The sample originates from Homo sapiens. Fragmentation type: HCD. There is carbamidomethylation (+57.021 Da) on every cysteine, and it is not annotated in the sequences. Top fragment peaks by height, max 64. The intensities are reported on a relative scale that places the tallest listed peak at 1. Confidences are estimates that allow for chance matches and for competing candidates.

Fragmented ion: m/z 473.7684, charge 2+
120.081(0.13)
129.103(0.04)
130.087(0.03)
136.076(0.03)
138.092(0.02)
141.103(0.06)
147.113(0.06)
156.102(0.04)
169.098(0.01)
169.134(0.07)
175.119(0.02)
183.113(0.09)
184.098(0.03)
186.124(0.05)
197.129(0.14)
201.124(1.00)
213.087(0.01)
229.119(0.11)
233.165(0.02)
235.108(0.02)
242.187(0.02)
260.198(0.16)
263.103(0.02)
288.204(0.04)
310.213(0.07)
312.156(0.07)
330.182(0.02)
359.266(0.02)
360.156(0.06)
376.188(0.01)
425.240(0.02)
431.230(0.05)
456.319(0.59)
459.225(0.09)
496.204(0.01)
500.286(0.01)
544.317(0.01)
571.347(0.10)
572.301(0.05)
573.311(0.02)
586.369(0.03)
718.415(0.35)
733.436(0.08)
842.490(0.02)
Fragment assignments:
mz,ion
147.11,y(1) +K
260.20,y(2) +I
359.27,y(3) +V
456.32,y(4) +P
571.35,y(5) +D
718.42,y(6) +F
229.12,b(2) +DL
376.19,b(3) +F
129.10,y(1)-H2O
130.09,y(1)-NH3
242.19,y(2)-H2O
201.12,a(2)
169.13,internal-PV-CO
197.13,internal-PV
213.09,internal-DP
235.11,internal-FD-CO
263.10,internal-FD
310.21,internal-PVI
312.16,internal-DPV
360.16,internal-FDP
425.24,internal-DPVI
459.23,internal-FDPV
120.08,imm. F
Peptide call: DLFDPVIK
How sure: near certain, 99%
Modified residues: none; Elemental formula: C45H71N9O13; Calculated monoisotopic mass: 945.5171 Da; Precursor mass error: +5.4 ppm; Intensity explained: 82%; Bond coverage: 6 of 7